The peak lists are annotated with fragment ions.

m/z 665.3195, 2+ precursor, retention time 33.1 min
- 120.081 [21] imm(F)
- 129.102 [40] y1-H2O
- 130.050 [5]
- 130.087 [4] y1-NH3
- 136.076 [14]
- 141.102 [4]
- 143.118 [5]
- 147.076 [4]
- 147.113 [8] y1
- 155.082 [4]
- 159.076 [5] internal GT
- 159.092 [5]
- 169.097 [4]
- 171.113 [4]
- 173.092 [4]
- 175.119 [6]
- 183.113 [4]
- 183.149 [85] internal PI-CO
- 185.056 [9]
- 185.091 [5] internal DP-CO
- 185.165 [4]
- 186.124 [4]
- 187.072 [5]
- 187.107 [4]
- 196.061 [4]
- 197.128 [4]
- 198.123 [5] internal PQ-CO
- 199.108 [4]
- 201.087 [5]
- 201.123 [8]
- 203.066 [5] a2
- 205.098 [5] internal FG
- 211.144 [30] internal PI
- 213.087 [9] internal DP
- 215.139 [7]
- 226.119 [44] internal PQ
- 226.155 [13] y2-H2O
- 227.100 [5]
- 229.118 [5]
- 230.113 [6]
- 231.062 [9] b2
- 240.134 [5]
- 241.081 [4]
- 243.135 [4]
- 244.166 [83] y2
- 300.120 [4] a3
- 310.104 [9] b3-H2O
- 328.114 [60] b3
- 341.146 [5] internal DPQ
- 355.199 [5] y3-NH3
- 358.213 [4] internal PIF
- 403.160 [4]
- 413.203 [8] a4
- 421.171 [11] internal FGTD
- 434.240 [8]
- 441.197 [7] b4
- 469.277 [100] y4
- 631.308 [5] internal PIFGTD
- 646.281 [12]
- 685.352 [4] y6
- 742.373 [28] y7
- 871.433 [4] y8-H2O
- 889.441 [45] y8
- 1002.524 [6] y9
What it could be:
* DDPIFGTDPQPK: 99%
Modifications: none
Precursor mass error: -0.3 ppm
Intensity explained: 80%
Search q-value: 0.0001
Precursor neutral mass: 1328.624 Da
Termini: one end was not made by the enzyme

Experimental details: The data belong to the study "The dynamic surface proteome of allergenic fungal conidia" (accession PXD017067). The study profiles surface-exposed and secreted proteins of allergenic fungal conidia by trypsin shaving, comparing the Aspergillus fumigatus surface proteome across growth temperatures and germination stages, and extends the comparison to Alternaria alternata, Penicillium rubens and Cladosporium herbarum. Experimental condition: organism: Alternaria alternata; material: resting conidia. Protein cleavage by trypsin. MS/MS acquired on Q Exactive.